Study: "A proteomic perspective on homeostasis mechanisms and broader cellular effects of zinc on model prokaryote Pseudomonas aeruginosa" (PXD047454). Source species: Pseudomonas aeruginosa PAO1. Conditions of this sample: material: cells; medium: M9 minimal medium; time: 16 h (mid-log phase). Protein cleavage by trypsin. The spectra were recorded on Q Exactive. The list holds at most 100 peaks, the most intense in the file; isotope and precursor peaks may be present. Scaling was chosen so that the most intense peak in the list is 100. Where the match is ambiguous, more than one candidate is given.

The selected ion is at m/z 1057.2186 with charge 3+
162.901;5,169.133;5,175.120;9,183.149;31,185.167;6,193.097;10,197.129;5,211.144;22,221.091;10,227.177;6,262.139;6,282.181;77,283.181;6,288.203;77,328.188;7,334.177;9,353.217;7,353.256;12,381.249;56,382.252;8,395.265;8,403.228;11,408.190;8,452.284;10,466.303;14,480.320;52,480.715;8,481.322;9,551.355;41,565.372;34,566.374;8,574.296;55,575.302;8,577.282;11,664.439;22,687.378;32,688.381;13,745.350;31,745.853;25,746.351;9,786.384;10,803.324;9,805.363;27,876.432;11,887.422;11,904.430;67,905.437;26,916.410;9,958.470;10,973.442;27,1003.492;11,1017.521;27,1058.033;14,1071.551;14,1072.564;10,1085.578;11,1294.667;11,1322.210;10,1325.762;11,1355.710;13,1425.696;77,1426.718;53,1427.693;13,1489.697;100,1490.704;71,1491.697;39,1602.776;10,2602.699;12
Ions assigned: {"1489.697": "y13+", "1425.696": "y13-CH4SO+", "288.203": "y2+", "282.181": "b3+", "1490.704": "y13+ isotope", "381.249": "int PIAV", "574.296": "y5+", "480.320": "int PIAVV", "1491.697": "y13+ 2nd isotope", "565.372": "b6+", "687.378": "y6+", "745.350": "y13++", "745.853": "y13++ isotope", "664.439": "b7+", "466.303": "b5+", "688.381": "y6+ isotope", "403.228": "y3+", "1602.776": "y14+", "481.322": "int PIAVV isotope", "175.120": "y1+", "746.351": "y13++ 2nd isotope", "395.265": "b4+", "575.302": "y5+ isotope", "566.374": "b6+ isotope", "382.252": "int PIAV isotope", "283.181": "b3+ isotope"}
Leading candidate: AIPIAVVPFGFQGGNVLPEDM[Oxidation]SNIIGNDLR - probable, 90%
Formula: C142H225N37O43S | Precursor error: +2.0 ppm | Explained intensity: 58% | Bonds covered: 12 of 29 | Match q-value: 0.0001 | Protein match: Tol-Pal system protein TolB (tolB, P50601) | Residues: 34-63 | Measured neutral mass: 3168.634 Da